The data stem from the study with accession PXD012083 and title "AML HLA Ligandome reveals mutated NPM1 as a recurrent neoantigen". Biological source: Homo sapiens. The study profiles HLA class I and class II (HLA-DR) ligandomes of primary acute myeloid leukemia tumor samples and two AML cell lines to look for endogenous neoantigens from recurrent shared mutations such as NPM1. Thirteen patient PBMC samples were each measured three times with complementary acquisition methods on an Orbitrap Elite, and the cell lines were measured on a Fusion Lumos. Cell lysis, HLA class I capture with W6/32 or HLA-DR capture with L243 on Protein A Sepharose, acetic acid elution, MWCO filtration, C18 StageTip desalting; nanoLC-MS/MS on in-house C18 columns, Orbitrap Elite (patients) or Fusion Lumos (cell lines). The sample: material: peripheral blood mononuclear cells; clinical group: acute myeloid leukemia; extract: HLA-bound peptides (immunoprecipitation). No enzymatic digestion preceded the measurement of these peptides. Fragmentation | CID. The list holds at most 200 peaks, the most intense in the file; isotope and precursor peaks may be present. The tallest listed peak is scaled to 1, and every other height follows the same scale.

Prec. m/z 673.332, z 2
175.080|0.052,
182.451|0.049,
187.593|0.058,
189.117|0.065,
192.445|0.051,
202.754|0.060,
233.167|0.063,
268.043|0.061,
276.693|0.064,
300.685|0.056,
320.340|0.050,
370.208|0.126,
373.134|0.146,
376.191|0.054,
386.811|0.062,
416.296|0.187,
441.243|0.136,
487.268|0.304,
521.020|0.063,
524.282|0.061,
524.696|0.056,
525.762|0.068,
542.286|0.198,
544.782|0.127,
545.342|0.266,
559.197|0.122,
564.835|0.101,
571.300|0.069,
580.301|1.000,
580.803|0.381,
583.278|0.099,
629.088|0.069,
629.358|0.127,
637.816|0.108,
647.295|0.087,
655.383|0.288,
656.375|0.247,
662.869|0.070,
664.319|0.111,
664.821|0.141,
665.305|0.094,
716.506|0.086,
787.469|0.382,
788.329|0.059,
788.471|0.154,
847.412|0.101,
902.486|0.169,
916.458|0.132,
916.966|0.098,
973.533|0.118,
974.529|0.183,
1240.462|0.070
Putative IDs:
1) ADADADLEERLK (prob. 99%)
Mods: none
Elemental formula: C55H92N16O23
Theoretical neutral mass: 1344.6521 Da
Bonds covered: 8 of 11
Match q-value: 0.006
Order not shown by the fragments: L7-E8, R10-K12
Interpreted peaks: {"373.134": "b4", "416.296": "y3", "487.268": "y8 2+", "544.782": "y9 2+", "545.342": "y4", "559.197": "b6", "571.300": "y10-H2O 2+", "580.301": "y10 2+", "580.803": "y10 2+ 13C", "637.816": "y11 2+", "656.375": "y5-H2O", "664.319": "prec-H2O 2+", "664.821": "prec-NH3 2+", "787.469": "y6", "788.471": "y6 13C", "902.486": "y7", "973.533": "y8"}